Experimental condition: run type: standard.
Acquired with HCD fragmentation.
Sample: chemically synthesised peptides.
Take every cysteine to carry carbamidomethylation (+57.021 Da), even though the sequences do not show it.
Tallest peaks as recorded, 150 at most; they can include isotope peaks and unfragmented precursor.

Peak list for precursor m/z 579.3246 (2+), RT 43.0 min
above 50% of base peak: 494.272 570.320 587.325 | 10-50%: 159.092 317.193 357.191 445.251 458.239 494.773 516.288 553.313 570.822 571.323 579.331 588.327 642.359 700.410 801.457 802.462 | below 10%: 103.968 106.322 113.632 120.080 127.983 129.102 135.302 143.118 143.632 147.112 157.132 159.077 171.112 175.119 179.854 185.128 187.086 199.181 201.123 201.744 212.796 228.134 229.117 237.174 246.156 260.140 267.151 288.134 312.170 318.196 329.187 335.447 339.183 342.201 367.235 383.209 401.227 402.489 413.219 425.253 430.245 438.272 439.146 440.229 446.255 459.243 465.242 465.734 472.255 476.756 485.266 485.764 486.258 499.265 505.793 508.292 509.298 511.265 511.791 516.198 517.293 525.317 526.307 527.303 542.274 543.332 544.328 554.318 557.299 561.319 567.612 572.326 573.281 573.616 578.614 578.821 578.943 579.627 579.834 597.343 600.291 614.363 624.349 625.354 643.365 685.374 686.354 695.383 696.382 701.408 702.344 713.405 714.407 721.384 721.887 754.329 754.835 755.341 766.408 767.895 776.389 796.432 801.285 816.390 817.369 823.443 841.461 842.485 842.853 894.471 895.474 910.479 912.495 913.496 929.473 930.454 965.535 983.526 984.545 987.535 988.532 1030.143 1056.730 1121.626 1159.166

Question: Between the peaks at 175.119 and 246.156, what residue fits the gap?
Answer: It works out to 71.037, which fits alanine (A) (residue mass 71.037).

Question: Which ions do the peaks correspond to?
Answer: y1 175.119, y2 246.156, y3 317.193, y4 445.251, y5 516.288, y6 587.325, y7 700.410, y8 801.457, y9 987.535, y9 2+ 494.272, b2 171.112, b3 357.191, b4 458.239, b6 642.359, b8 841.461, b9 912.495, b10 983.526, y5-NH3 499.265, y9-H2O 2+ 485.266, b3-H2O 339.183, b4-H2O 440.229, b5-H2O 553.313, b6-H2O 624.349, b7-H2O 695.383, b8-H2O 823.443, a2 143.118, a4 430.245, a6 614.363, prec-H2O 2+ 570.320, int(LA-CO) 157.132, int(LA) 185.128, int(WT-CO) 260.140, int(WT) 288.134, int(WTLA) 472.255, imm(W) 159.092, y3 isotope 318.196, y4 isotope 446.255, b4 isotope 459.243, y9-H2O 2+ isotope 485.764, y9 2+ isotope 494.773, y5 isotope 517.293, b5-H2O isotope 554.318, prec-H2O 2+ isotope 570.822, prec-H2O 2+ 2nd isotope 571.323, y6 isotope 588.327, b6-H2O isotope 625.354, b6 isotope 643.365, b7-H2O isotope 696.382, y7 isotope 701.408, y8 isotope 802.462, b9 isotope 913.496, y9 isotope 988.532

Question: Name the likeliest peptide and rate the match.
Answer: {"GLWTLAAQAAR": 0.99}

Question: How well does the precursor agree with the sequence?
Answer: The calculated value is m/z 579.3249, and the resulting error is -0.6 ppm.

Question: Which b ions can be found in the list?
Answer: b2, b3, b4, b6, b8, b9 and b10.

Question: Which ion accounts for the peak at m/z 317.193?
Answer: For m/z 317.193, the assignment is y3: the last 3 residues (AAR), charge 1+.

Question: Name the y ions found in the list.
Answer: y1, y2, y3, y4, y5, y6, y7, y8 and y9.